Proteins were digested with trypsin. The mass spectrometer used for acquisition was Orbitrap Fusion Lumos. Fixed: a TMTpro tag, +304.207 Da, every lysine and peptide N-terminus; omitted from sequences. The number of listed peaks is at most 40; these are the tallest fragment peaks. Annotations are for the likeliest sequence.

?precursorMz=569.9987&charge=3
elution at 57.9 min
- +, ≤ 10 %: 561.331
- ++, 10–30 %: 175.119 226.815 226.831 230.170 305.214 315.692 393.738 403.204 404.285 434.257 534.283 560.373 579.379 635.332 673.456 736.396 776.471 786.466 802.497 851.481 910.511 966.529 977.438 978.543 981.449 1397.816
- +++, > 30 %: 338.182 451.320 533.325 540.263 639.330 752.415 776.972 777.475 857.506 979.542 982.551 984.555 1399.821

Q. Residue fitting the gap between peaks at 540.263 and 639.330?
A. The gap comes to 99.067. The residue that fits is valine (V), residue mass 99.068.

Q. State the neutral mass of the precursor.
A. Neutral mass = 3 × (m/z − 1.00728) = 1706.974 Da.

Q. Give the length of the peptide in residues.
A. The peptide has 13 residues.

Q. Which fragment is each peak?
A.
533.325: b2
540.263: y4
639.330: y5
752.415: y6
857.506: b6
979.542: y9
175.119: y1
434.257: b1
786.466: b5
403.204: y3
851.481: y7
305.214: whole tag

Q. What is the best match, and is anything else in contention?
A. EVPVGAVLVHNNR, probability 0.99
Probable co-eluting peptide: VVGLEYR [z=2] - y2 338.182, b3 560.373, b4 673.456, y6 736.396, b5 802.497